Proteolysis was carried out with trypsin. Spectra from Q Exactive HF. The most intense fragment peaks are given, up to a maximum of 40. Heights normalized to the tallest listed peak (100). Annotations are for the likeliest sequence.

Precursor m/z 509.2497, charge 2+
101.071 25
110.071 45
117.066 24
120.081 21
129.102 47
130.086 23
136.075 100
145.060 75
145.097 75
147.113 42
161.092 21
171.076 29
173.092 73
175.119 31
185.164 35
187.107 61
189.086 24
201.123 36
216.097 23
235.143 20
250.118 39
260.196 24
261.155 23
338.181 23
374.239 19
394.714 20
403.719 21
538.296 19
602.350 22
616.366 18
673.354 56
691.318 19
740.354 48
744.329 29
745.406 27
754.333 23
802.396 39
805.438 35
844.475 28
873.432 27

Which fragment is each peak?
147.113 [y(1)], 260.196 [y(2)], 673.354 [y(5)], 802.396 [y(6)], 873.432 [y(7)], 145.060 [b(2)], 216.097 [b(3)], 129.102 [y(1)-18], 130.086 [y(1)-17], 117.066 [a(2)], 136.075 [imm(Y)]

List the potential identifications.
1) SGAEYSYLK, probability 99%

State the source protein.
b(0,+)-type amino acid transporter 1 (LOC116306283, A0A6P8J3L0, Actinia tenebrosa), residues 106 to 114.

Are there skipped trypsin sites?
There are none.